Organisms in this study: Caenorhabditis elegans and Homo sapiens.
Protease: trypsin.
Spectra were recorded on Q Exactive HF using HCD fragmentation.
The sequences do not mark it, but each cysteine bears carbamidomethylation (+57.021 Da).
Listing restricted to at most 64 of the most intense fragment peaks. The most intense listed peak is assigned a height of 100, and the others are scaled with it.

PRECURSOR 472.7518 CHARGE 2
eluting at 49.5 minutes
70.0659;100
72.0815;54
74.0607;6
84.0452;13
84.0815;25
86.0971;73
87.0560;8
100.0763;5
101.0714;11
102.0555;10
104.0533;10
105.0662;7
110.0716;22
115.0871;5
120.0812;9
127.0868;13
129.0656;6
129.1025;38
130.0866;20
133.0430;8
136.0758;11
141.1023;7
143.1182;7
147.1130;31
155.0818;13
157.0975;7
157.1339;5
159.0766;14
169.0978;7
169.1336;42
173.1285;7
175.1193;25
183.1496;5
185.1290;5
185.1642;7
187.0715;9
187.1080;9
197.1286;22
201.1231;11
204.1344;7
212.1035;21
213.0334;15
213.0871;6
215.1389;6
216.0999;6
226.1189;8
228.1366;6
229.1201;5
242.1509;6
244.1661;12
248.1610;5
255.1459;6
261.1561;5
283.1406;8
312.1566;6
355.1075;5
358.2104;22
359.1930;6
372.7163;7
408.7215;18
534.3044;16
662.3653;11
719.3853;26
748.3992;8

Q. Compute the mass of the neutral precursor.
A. That works out to 943.489 Da: (m/z − 1.00728) × 2.

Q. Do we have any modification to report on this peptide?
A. No modification to report.

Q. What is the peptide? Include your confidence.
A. AGPGGAPVYR
Probability correct: 0.98

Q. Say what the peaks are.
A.
| m/z | ion |
|---|---|
| 175.1193 | y1 |
| 534.3044 | y4 |
| 662.3653 | y6 |
| 719.3853 | y7 |
| 408.7215 | y8(2+) |
| 129.0656 | b2 |
| 226.1189 | b3 |
| 283.1406 | b4 |
| 101.0714 | a2 |
| 255.1459 | a4 |
| 212.1035 | int. GPG |
| 70.0659 | imm(P) |
| 72.0815 | imm(V) |
| 136.0758 | imm(Y) |

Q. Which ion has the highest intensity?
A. The signal at m/z 70.0659 corresponds to imm(P), namely the immonium ion of proline.

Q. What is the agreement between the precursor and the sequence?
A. m/z (calc) = 472.7511; error = +1.6 ppm.